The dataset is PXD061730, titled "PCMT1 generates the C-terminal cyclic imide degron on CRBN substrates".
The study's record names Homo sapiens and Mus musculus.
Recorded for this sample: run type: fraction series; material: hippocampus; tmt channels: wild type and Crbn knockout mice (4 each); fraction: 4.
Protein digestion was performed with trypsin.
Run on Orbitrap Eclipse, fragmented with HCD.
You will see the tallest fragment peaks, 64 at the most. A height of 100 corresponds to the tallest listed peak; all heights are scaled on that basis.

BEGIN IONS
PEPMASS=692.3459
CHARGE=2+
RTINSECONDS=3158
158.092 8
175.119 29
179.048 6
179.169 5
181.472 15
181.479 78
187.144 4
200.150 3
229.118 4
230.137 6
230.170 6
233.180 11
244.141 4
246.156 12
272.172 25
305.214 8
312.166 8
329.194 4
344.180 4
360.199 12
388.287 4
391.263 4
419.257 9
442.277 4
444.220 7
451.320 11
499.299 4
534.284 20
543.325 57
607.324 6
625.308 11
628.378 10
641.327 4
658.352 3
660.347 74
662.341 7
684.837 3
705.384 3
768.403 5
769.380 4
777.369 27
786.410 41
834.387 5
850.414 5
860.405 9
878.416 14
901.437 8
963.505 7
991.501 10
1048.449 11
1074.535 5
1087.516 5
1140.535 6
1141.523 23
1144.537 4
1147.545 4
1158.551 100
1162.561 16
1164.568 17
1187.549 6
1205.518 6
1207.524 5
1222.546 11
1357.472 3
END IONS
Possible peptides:
  [TMTpro]-NDQDTLM[Oxidation]AR | near certain, 99%
Modifications: a TMTpro tag on the N-terminus and oxidation on M7 | Theoretical neutral mass: 1382.6785 Da | Mass error: -0.9 ppm | Neutral mass: 1382.677 Da | Stretches of unproven order: none
Annotated peaks: 175.119 (y1); 246.156 (y2); 607.324 (y5); 850.414 (y7); 419.257 (b1); 534.284 (b2); 662.341 (b3); 777.369 (b4); 878.416 (b5); 991.501 (b6); 158.092 (y1-NH3); 329.194 (y3-CH4SO); 442.277 (y4-CH4SO); 543.325 (y5-CH4SO); 658.352 (y6-CH4SO); 786.410 (y7-CH4SO); 901.437 (y8-CH4SO); 860.405 (b5-H2O); 1074.535 (b7-CH4SO); 391.263 (a1); 963.505 (a6); 660.347 (prec-CH4SO 2+); 305.214 (tag ion)